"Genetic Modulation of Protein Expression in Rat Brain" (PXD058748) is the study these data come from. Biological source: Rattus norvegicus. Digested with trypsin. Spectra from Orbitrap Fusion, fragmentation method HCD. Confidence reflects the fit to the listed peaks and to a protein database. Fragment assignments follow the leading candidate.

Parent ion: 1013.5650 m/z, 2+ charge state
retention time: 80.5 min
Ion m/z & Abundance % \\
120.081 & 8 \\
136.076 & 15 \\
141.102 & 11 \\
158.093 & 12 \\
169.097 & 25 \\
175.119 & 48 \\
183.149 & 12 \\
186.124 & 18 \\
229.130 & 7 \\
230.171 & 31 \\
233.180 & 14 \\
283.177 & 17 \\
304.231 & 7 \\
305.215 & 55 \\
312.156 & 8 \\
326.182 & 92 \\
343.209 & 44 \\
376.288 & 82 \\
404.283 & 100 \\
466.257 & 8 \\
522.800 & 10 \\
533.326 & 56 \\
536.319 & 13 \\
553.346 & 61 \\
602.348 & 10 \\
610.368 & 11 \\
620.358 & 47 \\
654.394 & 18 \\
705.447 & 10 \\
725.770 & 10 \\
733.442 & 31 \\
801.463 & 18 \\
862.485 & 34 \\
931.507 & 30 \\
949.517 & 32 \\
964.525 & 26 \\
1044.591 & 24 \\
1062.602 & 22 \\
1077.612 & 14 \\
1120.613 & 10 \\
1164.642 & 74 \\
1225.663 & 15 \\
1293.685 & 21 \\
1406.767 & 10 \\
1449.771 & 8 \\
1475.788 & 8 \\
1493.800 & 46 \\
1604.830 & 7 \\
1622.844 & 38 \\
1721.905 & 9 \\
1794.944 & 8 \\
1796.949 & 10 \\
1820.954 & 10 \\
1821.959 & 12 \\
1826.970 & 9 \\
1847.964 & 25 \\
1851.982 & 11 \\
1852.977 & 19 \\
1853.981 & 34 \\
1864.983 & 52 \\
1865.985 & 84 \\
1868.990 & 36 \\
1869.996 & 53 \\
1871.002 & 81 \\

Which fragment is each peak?
175.119 = y1 +R, 343.209 = y3 +PA, 553.346 = y5 +PI, 654.394 = y6 +T, 801.463 = y7 +F, 964.525 = y8 +Y, 1077.612 = y9 +L, 1164.642 = y10 +S, 1293.685 = y11 +E, 1406.767 = y12 +L, 1493.800 = y13 +S, 1622.844 = y14 +E, 404.283 = b1 +[+304.2071]-V, 533.326 = b2 +E, 620.358 = b3 +S, 733.442 = b4 +L, 862.485 = b5 +E, 949.517 = b6 +S, 1062.602 = b7 +L, 1225.663 = b8 +Y, 158.093 = y1-NH3, 229.130 = y2-NH3, 326.182 = y3-NH3, 536.319 = y5-NH3, 1475.788 = y13-H2O, 1604.830 = y14-H2O, 602.348 = b3-H2O, 931.507 = b6-H2O, 1044.591 = b7-H2O, 376.288 = a1, 705.447 = a4, 141.102 = int. PA-CO, 169.097 = int. PA, 120.081 = F immonium, 136.076 = Y immonium, 305.215 = whole tag

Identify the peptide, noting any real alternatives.
[+304.2071]-VESLESLYFTPIPAR
Probability: 99%

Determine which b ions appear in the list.
b1, b2, b3, b4, b5, b6, b7 and b8.

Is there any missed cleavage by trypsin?
No.